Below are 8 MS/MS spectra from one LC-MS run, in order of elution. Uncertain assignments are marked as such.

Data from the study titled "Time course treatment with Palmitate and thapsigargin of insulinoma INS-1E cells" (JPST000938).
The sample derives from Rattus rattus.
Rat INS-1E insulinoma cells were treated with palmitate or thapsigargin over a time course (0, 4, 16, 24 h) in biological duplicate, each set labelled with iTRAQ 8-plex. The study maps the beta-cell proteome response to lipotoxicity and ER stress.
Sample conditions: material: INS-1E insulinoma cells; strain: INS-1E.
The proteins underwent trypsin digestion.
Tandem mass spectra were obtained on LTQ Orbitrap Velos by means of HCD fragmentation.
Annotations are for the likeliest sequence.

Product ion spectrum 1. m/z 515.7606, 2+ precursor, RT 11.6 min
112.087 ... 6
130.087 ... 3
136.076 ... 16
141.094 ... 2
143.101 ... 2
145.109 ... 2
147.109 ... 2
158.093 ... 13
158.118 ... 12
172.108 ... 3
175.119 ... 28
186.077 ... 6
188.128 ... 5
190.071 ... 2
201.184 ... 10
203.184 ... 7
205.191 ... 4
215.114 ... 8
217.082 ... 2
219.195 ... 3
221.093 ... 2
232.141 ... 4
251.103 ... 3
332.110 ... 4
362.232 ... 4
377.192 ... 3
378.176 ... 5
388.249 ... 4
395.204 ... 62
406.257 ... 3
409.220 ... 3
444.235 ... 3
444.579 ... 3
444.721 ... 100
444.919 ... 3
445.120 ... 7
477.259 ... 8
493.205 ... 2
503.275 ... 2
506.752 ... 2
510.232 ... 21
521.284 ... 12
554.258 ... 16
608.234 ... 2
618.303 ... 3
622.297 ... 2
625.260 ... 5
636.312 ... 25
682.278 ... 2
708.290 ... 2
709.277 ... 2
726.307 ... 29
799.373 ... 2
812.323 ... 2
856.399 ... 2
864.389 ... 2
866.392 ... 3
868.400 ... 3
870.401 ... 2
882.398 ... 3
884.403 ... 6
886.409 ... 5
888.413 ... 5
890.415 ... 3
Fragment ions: no assignments
Top hit: no reliable match

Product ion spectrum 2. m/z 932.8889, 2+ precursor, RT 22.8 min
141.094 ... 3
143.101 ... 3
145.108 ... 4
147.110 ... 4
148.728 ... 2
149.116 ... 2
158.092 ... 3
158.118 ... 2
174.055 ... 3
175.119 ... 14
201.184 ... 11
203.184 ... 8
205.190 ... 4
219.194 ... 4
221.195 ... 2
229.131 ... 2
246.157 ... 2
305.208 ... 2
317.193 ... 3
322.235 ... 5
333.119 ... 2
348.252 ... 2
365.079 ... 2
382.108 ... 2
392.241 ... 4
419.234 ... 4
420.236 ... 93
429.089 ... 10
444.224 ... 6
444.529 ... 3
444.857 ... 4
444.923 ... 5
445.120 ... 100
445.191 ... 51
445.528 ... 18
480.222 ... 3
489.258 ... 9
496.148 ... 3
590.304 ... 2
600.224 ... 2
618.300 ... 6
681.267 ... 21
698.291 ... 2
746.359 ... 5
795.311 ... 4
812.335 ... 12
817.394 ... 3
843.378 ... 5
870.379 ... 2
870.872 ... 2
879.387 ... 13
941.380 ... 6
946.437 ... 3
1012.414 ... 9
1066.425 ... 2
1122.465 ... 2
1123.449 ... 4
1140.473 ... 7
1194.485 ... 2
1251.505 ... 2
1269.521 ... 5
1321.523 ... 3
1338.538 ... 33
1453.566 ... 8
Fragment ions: no assignments
Top hit: no confident match

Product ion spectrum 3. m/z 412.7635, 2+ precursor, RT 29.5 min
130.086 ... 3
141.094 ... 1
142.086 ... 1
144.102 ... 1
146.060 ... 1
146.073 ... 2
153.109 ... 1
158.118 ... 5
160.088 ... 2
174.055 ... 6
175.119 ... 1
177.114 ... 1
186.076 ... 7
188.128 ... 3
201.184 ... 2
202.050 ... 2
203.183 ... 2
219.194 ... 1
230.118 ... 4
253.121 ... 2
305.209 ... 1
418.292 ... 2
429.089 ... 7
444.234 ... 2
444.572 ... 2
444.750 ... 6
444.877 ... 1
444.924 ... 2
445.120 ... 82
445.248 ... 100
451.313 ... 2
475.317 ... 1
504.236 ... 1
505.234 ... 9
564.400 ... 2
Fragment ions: no assignments
Top hit: no reliable match

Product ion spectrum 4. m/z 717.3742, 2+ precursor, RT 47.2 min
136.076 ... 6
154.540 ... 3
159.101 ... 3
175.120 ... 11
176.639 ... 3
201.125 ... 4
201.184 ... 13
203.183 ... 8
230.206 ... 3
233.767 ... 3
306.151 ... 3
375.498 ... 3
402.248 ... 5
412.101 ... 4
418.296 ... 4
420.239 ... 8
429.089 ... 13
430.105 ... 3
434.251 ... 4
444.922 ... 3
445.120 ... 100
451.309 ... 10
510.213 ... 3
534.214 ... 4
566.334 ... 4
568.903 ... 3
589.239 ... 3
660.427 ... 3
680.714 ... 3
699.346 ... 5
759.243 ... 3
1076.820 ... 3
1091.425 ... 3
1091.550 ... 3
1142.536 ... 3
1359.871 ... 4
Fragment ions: no assignments
Top hit: no reliable match

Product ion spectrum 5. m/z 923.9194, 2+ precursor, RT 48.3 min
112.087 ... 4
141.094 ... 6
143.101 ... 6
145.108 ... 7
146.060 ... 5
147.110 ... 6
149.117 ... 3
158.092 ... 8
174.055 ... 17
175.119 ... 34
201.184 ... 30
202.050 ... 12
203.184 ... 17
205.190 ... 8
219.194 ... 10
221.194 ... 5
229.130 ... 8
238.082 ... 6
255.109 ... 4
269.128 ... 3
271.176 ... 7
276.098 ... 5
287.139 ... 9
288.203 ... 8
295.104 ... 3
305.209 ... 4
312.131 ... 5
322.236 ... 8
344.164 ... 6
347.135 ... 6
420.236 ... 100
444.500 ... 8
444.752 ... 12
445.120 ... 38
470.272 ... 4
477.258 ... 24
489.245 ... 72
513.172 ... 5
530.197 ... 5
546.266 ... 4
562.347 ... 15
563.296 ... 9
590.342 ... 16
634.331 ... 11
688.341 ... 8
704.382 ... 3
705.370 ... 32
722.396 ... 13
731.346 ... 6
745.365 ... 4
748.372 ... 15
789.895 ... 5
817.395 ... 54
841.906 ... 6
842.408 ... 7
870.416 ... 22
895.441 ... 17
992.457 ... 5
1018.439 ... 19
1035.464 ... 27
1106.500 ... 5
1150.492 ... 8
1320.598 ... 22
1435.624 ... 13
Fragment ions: no assignments
Top hit: none found

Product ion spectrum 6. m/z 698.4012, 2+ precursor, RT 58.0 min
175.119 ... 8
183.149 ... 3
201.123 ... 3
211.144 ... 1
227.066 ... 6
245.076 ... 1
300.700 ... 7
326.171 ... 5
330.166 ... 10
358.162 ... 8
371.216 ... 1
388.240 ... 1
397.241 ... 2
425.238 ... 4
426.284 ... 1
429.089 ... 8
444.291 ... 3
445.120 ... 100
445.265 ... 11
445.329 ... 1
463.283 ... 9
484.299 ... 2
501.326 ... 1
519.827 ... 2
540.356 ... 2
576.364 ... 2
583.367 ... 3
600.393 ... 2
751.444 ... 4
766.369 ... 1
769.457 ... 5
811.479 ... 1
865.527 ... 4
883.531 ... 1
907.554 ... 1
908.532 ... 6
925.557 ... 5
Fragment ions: 330.17 [a3], 463.28 [y8++], 358.16 [b3], 175.12 [y1], 227.07 [b2-H2O], 908.53 [y8-NH3], 925.56 [y8], 326.17 [internal-PLD], 425.24 [internal-PLDV], 583.37 [y5-NH3], 519.83 [y9++], 600.39 [y5], 484.30 [y4-NH3], 576.36 [y10++], 245.08 [b2], 388.24 [y3], 811.48 [y7-NH3], 907.55 [y8-H2O], 426.28 [internal-VIGR], 501.33 [y4], 371.22 [y3-NH3]
Top hit: [+42.0106]-SDILPLDVIGRR (0.99)

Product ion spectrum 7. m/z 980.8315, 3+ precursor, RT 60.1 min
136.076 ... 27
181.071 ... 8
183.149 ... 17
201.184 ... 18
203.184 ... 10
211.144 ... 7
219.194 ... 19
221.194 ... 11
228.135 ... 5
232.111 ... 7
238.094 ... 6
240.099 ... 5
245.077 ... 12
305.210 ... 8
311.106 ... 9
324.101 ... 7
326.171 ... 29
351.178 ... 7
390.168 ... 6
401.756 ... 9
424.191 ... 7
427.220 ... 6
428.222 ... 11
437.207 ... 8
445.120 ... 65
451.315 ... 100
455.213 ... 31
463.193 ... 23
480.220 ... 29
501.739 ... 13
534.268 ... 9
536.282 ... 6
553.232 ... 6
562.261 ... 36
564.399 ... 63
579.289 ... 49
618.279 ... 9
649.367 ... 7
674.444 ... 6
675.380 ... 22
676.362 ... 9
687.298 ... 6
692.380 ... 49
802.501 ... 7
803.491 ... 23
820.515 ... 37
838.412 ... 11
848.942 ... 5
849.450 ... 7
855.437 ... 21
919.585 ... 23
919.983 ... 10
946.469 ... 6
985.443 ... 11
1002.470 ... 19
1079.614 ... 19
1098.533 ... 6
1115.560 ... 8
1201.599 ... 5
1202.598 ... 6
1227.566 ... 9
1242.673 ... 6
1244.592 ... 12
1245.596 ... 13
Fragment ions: no assignments
Top hit: not identified

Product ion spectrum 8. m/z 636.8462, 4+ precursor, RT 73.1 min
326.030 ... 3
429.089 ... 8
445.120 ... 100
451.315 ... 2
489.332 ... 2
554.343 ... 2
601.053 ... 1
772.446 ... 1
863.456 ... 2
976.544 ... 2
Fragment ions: no assignments
Top hit: unidentified